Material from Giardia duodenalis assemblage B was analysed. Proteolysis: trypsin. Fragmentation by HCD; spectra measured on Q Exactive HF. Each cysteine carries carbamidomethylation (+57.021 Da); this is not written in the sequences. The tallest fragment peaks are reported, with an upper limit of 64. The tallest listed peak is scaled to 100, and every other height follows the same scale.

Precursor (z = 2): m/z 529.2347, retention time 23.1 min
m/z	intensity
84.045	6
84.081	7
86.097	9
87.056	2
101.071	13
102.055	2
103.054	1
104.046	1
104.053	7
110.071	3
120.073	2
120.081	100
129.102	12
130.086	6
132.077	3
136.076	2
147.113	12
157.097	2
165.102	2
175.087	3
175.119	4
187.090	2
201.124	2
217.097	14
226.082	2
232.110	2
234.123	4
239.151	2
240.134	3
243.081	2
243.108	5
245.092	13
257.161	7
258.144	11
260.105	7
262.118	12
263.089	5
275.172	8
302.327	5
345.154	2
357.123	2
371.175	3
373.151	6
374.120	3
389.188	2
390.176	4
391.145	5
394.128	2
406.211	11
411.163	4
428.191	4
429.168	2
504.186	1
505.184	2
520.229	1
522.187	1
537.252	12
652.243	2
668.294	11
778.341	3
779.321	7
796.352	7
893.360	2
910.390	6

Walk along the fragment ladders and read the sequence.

Precursor neutral mass is 1056.455 Da (m/z 529.2347, charge state 2+).

y ladder, read from the C-terminal end, beginning with water plus a proton (19.018):
y1 147.113: +128.095 = K
y2 275.172: +128.059 = Q
y3 406.211: +131.039 = M
y4 537.252: +131.041 = M
y5 668.294: +131.042 = M
y6 796.352: +128.058 = Q
y7 910.390: +114.038 = N
From the final y ion to the whole peptide (MH+): 147.07 = F

b series | from N-terminus | start H+ (1.007):
b2 262.118: +261.111 = a mass that would fit F + N
b3 390.176: +128.058 = Q

For the matched peptide, FNQMMMQK, the calculated mass is 1056.455 Da.

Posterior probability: 0.99
Interpreted peaks: imm Q-17 = 84.045 | imm K-17 = 84.081 | imm N = 87.056 | imm Q = 101.071 | imm M = 104.053 | imm F = 120.081 | y1-18 = 129.102 | y1-17 = 130.086 | y1 = 147.113 | int. QM-28 = 232.110 | a2 = 234.123 | int. NQ = 243.108 | b2-17 = 245.092 | y2-18 = 257.161 | y2-17 = 258.144 | int. QM = 260.105 | b2 = 262.118 | int. MM = 263.089 | y2 = 275.172 | b3-17 = 373.151 | y3-17 = 389.188 | b3 = 390.176 | int. QMM = 391.145 | int. MMM = 394.128 | y3 = 406.211 | b4-17 = 504.186 | precursor-18^2+ = 520.229 | int. QMMM = 522.187 | y4 = 537.252 | y5 = 668.294 | y6-17 = 779.321 | y6 = 796.352 | y7 = 910.390